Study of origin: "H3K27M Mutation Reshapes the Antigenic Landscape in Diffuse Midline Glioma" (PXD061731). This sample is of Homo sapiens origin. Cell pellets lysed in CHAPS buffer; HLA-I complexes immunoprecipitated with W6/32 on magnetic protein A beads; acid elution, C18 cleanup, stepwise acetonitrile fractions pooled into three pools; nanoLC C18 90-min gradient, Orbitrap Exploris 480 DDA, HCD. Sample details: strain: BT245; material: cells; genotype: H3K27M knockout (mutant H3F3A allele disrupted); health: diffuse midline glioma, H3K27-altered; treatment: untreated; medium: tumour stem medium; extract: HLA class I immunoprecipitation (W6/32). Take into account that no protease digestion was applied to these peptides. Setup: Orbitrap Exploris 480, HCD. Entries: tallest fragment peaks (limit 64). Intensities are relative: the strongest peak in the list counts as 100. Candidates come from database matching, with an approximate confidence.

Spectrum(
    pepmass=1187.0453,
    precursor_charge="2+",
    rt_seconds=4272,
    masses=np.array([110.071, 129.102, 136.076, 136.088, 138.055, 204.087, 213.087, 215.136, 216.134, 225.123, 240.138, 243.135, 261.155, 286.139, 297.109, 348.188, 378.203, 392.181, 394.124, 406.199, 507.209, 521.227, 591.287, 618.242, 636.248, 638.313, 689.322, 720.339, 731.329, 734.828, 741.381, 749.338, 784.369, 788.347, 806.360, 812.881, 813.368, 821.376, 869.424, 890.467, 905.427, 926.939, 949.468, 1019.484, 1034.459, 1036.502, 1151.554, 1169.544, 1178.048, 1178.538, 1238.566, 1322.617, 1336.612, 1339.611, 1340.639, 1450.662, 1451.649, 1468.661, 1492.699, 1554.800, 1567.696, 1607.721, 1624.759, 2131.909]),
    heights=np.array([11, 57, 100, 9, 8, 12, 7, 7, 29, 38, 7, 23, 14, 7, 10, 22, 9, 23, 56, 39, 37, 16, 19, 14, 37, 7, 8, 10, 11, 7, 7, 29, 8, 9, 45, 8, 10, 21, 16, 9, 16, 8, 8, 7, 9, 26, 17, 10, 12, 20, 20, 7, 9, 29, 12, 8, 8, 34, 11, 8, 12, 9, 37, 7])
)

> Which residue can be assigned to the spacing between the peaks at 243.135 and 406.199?
The residue mass of tyrosine (Y) is 163.063, which matches the gap of 163.064.

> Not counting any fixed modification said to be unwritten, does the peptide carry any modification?
Yes, the peptide carries acetylation on the N-terminus.

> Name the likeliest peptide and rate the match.
[Acetyl]-SLYDDLGVETSDSKTEGWSKN (confidence 0.99)

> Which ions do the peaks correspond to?
imm(Y) (136.076); internal YDD (394.124); b7 (806.360); b3 (406.199); b2-18 (225.123); b5 (636.248); y15 (1624.759); internal LYDD (507.209); y13 (1468.661); y12 (1339.611); internal SK (216.134); b6 (749.338); y9 (1036.502); internal LYD (392.181); b2 (243.135); y3 (348.188); y7 (821.376); y11 (1238.566); p-17(2+) (1178.538); y5 (591.287); y10 (1151.554); b8 (905.427); y16(2+) (869.424); b4 (521.227); b5-18 (618.242); y2 (261.155); p-18(2+) (1178.048); y14 (1567.696); b6-18 (731.329); y6 (720.339); y15-17 (1607.721); a3 (378.203); b7-18 (788.347); b9 (1034.459); y8 (949.468); y14(2+) (784.369); y13-17 (1451.649); y13-18 (1450.662); y15(2+) (812.881); y17(2+) (926.939); a2 (215.136); y13(2+) (734.828); y9-17 (1019.484); internal DLG (286.139)

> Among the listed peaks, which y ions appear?
y2, y3, y5, y6, y7, y8, y9, y10, y11, y12, y13, y14, y15, y16 and y17.

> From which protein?
Splicing factor 45 (RBM17, Q96I25), residues 2 to 22.

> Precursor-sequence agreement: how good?
Calculation gives m/z 1187.0401, hence an error of +4.4 ppm.

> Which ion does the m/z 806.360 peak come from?
The signal at m/z 806.360 corresponds to b7, namely the first 7 residues (SLYDDLG), charge 1+.